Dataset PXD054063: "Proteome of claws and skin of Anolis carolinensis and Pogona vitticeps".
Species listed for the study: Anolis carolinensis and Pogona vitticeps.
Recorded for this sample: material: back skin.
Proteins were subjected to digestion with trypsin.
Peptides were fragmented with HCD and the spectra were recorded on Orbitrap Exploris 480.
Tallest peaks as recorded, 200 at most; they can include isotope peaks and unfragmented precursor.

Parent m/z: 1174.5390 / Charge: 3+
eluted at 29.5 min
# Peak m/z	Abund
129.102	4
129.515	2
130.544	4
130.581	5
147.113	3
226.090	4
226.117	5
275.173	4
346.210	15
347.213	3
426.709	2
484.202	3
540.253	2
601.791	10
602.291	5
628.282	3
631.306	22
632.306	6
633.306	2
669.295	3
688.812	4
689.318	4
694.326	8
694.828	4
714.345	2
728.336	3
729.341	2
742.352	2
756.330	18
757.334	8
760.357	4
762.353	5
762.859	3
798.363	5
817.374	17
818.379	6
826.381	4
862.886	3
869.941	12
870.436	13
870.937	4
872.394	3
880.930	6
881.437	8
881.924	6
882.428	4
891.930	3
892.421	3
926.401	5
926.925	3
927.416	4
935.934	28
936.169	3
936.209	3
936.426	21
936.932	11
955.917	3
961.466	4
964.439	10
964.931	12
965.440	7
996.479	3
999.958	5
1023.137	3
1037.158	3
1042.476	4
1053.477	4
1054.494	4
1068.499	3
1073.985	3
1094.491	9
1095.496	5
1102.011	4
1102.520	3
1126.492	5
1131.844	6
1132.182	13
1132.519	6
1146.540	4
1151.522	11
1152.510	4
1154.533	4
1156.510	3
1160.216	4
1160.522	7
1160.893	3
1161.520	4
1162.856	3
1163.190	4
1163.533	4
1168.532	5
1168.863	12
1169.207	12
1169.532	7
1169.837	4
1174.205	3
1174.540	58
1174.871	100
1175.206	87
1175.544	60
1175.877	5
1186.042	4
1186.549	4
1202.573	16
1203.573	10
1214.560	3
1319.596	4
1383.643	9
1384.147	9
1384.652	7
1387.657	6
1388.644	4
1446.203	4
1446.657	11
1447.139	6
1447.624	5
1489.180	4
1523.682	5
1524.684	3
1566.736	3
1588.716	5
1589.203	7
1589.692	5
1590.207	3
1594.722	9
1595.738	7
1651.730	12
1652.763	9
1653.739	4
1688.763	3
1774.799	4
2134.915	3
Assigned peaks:
m/z 1174.871: parent+++ isotope
m/z 1175.206: parent+++ 2nd isotope
m/z 1175.544: parent+++ 3rd isotope
m/z 1174.540: parent+++
m/z 935.934: y(20)++
m/z 631.306: y(7)
m/z 756.330: b(8)
m/z 817.374: y(9)
m/z 346.210: y(4)
m/z 1132.182: y(37)+++ isotope
m/z 1651.730: b(19)
m/z 1151.522: b(13)
m/z 964.439: y(21)++
m/z 1383.643: y(31)++
m/z 1384.147: y(31)++ isotope
m/z 1094.491: b(12)
m/z 1652.763: b(37)++
m/z 1594.722: b(18)
m/z 757.334: b(8) isotope
m/z 1384.652: y(31)++ 2nd isotope
m/z 1595.738: b(18) isotope
m/z 818.379: y(9) isotope
m/z 632.306: y(7) isotope
m/z 1131.844: y(37)+++
m/z 1132.519: y(37)+++ 2nd isotope
m/z 1168.532: b(26)++
m/z 762.353: b(17)++
m/z 999.958: y(22)++
m/z 926.401: b(10)
m/z 1523.682: b(17)
m/z 1095.496: b(12) isotope
m/z 1588.716: b(35)++
m/z 1186.549: y(26)++ isotope
m/z 927.416: y(20)-NH3++
m/z 760.357: y(8)
m/z 275.173: y(3)
m/z 1319.596: b(15)
m/z 1186.042: y(26)++
m/z 689.318: b(16)++ isotope
m/z 826.381: b(19)++
m/z 1102.011: y(24)++
m/z 129.102: y(1)-H2O
m/z 688.812: b(16)++
m/z 1566.736: a(18)
m/z 1688.763: y(37)-NH3++
m/z 1214.560: y(27)++
m/z 1524.684: b(17) isotope
m/z 147.113: y(1)
m/z 762.859: b(17)++ isotope
m/z 926.925: y(20)-H2O++
m/z 1102.520: y(24)++ isotope
m/z 955.917: y(21)-NH3++
m/z 728.336: a(8)
m/z 347.213: y(4) isotope
m/z 729.341: a(8) isotope
m/z 633.306: y(7) 2nd isotope
m/z 742.352: y(8)-H2O
Sequence: GAP(ox)GDRGEP(ox)GPAGPAGFAGP(ox)P(ox)GTDGQP(ox)GAKGEP(ox)GDAGAK, 30%; alternatively something else, 70%
Neutral mass: 3520.595 Da